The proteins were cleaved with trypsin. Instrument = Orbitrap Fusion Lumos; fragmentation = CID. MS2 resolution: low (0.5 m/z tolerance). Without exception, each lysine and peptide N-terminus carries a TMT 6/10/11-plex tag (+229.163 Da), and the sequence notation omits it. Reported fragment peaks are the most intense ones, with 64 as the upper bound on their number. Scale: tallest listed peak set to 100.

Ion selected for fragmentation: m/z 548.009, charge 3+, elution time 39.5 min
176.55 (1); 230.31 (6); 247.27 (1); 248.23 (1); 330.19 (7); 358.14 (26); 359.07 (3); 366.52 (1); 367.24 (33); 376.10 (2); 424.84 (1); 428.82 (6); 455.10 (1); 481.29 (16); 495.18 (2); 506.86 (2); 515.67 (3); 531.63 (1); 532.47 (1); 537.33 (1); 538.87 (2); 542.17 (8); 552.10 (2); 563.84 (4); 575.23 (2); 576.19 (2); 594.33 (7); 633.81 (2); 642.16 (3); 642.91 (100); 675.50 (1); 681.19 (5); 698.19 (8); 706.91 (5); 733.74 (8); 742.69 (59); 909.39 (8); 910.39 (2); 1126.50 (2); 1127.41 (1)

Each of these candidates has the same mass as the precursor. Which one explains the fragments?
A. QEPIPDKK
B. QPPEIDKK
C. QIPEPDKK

B; QPPEIDKK. For the b and y ions, the match counts are 8 for A, 13 for B and 9 for C.

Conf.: confident, 99%
What each peak is: 330.19 = a1 | 358.14 = b1 | 367.24 = y2^2 | 376.10 = y1 | 428.82 = y7^3 | 481.29 = y4^2 | 542.17 = parent-18^3 | 552.10 = b3 | 594.33 = y6^2 | 642.91 = y7^2 | 681.19 = b4 | 733.74 = y2 | 909.39 = b6 | 910.39 = b6+i